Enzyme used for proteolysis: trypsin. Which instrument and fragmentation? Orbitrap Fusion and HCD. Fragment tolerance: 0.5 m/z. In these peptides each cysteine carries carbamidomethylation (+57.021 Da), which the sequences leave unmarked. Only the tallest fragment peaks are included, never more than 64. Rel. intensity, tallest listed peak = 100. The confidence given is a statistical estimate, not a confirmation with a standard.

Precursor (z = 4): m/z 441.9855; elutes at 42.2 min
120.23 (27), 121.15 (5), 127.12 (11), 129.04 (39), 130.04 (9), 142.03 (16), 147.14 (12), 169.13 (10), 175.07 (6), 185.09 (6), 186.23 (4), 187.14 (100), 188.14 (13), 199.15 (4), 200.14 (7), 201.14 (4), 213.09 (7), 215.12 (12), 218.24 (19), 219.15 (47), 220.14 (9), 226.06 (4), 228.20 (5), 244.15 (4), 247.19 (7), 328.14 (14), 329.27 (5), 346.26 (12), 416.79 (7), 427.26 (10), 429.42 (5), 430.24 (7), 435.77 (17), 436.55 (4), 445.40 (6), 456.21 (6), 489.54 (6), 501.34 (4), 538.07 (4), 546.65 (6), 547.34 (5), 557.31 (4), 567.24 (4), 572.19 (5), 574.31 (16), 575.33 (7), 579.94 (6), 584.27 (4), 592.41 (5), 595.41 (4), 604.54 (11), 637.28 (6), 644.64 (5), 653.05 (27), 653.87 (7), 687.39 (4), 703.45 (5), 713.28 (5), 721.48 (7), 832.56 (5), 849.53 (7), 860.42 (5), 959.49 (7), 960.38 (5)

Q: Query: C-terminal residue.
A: K (lysine).

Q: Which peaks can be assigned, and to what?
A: {"y1 +K": 147.14, "y2 +A": 218.24, "y3 +K": 346.26, "y4 +V": 445.40, "y5 +F": 592.41, "y6 +E": 721.48, "y7 +Q": 849.53, "y8^2 +K": 489.54, "y10^2 +DD": 604.54, "y11^2 +P": 653.05, "y11^3": 435.77, "b2 +DV": 215.12, "y1-H2O": 129.04, "y2-H2O": 200.14, "y4-H2O": 427.26, "y5-H2O": 574.31, "y6-H2O": 703.45, "a2": 187.14, "F immonium": 120.23, "y5-H2O+i": 575.33}

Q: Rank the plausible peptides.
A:
1) DVFVPDDKQEFVKAK: 0.99

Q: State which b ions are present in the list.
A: b2.

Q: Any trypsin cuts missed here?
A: 2 found, after K8 and K13.